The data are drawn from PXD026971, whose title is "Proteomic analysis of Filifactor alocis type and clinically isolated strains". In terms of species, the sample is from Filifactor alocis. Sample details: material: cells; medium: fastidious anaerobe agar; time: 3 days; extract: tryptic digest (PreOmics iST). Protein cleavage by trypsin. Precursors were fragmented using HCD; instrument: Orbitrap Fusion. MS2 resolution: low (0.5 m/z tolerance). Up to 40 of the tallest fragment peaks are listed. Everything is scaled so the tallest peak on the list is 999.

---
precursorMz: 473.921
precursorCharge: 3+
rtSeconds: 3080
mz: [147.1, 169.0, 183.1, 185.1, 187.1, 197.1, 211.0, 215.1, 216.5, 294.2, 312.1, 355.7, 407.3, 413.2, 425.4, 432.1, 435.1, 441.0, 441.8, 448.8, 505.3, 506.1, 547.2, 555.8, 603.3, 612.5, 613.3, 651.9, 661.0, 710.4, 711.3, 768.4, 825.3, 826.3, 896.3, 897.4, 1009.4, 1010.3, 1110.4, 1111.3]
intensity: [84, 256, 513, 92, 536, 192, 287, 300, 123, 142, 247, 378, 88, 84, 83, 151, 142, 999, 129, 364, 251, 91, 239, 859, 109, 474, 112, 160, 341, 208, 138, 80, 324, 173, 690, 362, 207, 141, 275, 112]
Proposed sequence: VPLTIADYDREK (very high)
Elemental formula: C63H102N16O21; Monoisotopic mass: 1418.7405 Da; Share of listed intensity explained: 72%; Cleavages seen: 10 of 11; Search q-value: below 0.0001; From protein: Ferredoxin--NADP+ reductase, subunit alpha (HMPREF0389_00043, D6GR39); Protein positions: 46-57; Precursor neutral mass: 1418.741 Da; Residues whose order the peaks leave open: R10-E11
Peak labels: 147.1 y1, 169.0 a2, 197.1 b2, 216.5 y3^2, 355.7 b7^2, 413.2 y6^2, 432.1 y3, 441.0 y11^3, 448.8 y7^2, 505.3 y8^2, 547.2 y4, 555.8 y9^2, 603.3 y10-18^2, 612.5 y10^2, 651.9 y11-18^2, 661.0 y11^2, 710.4 b7 or y5, 825.3 y6, 826.3 y6+i, 896.3 y7, 897.4 y7+i, 1009.4 y8, 1010.3 y8+i, 1110.4 y9, 1111.3 y9+i